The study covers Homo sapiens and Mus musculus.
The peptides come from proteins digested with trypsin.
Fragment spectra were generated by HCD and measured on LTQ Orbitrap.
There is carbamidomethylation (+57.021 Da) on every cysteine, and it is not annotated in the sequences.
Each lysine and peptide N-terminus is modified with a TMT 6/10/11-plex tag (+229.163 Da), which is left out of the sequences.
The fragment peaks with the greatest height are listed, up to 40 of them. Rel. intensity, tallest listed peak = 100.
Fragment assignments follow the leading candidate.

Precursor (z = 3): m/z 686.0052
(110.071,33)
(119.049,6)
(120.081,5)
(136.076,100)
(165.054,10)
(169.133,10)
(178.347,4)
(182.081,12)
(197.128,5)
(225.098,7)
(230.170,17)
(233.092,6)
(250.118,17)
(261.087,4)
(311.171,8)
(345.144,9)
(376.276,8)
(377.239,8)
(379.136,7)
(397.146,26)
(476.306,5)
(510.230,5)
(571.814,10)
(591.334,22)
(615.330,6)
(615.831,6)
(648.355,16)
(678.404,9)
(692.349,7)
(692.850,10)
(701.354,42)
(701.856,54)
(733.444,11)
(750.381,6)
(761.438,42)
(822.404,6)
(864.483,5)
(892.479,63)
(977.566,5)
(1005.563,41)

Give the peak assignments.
{"182.081": "y1", "345.144": "y2", "377.239": "b1", "476.306": "b2", "591.334": "b3", "648.355": "b4", "761.438": "b5", "892.479": "b6", "1005.563": "b7", "571.814": "b8++", "615.330": "b9++", "701.354": "b11++", "692.349": "b11-H2O++", "733.444": "a5", "864.483": "a6", "977.566": "a7", "169.133": "int PV-CO", "197.128": "int PV", "225.098": "int HS", "311.171": "int PVN", "397.146": "int HSGD", "110.071": "immonium H", "120.081": "immonium F", "136.076": "immonium Y", "230.170": "whole tag", "615.831": "b9++ isotope", "692.850": "b11-H2O++ isotope", "701.856": "b11++ isotope"}

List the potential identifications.
FVDGLMIHSGDPVNYY
P(correct): 99%
Lower-ranked matches: none in contention

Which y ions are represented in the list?
y1 and y2.

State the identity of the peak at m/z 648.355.
It is b4 at m/z 648.355: the first 4 residues (FVDG), charge 1+.

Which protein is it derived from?
Small ribosomal subunit protein uS3 (RPS3, P23396, Homo sapiens), residues 152 to 167 (other genes whose proteins hold it: 1).

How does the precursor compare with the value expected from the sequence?
Error -1.8 ppm vs. calculated m/z 686.0064.